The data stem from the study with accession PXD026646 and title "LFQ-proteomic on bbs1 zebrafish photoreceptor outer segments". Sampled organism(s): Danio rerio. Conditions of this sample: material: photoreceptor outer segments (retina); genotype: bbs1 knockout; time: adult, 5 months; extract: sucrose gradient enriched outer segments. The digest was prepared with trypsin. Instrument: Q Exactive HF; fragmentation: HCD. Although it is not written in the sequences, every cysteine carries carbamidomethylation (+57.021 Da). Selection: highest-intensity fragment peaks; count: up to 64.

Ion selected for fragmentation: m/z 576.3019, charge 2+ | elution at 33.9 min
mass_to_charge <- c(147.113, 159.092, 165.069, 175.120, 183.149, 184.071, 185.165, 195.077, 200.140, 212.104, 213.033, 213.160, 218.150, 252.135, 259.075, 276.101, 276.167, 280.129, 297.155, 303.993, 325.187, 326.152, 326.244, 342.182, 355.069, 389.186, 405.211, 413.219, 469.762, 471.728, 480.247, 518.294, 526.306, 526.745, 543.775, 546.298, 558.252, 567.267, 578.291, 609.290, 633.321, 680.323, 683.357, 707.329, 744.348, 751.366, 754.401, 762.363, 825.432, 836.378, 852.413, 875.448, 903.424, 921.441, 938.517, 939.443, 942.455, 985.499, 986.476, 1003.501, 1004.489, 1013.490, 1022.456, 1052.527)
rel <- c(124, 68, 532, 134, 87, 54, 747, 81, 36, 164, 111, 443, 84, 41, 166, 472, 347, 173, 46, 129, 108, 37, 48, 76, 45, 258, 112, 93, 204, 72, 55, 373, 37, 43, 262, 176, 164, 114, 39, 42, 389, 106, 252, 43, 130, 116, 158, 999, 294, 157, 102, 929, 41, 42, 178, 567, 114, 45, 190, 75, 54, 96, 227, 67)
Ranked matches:
1. VLSTAAETMTK [secure]
Cleavages seen: 8 of 10
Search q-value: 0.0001
From protein: Enoyl-CoA delta isomerase 1, mitochondrial (eci1, A0A8M1P1C1)
Order taken from the database: T8-T10
Peak identities: 147.11 (y1), 480.25 (y4), 609.29 (y5), 680.32 (y6), 751.37 (y7), 852.41 (y8), 939.44 (y9), 1052.53 (y10), 213.16 (b2), 921.44 (y9-H2O), 185.17 (a2)
Likely also present: M(+15.99)QIEDLETR/2 at m/z 575.77, with 175.12 (y1), 276.10 (b2), 276.17 (y2), 389.19 (b3), 405.21 (y3), 518.29 (y4), 633.32 (y5), 762.36 (y6), 875.45 (y7), 1003.50 (y8)